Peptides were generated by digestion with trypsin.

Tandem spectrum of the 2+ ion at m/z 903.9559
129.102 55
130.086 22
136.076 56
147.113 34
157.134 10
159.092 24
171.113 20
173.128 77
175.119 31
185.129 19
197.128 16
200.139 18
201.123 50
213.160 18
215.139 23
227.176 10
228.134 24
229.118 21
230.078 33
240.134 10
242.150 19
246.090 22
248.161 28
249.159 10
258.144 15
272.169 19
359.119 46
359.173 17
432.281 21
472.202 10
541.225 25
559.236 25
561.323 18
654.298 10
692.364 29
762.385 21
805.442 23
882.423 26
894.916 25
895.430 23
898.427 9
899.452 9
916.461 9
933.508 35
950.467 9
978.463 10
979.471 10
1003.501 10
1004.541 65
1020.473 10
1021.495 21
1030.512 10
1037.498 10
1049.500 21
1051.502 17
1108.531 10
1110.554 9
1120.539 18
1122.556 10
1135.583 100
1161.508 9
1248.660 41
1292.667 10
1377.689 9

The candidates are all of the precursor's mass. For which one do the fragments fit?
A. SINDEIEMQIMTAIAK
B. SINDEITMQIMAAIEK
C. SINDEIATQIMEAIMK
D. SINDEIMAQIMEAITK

The answer is SINDEIMAQIMEAITK, option D. The counts of b and y ions that match are 6 for A, 6 for B, 6 for C and 12 for D.

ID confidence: 0.99
Fragment ions:
129.10,y(1)-H2O
130.09,y(1)-NH3
147.11,y(1)
157.13,internal AI-CO
173.13,a(2)
185.13,internal AI
197.13,internal IT-H2O
200.14,internal IN-CO
201.12,b(2)
215.14,internal IT
228.13,internal IN
230.08,internal ND
242.15,internal QI
248.16,y(2)
359.12,internal NDE
432.28,y(4)
472.20,internal INDE
541.23,b(5)-H2O
559.24,b(5)
561.32,y(5)
692.36,y(6)
805.44,y(7)
895.43,precursor-NH3^2+
933.51,y(8)
1004.54,y(9)
1135.58,y(10)
1248.66,y(11)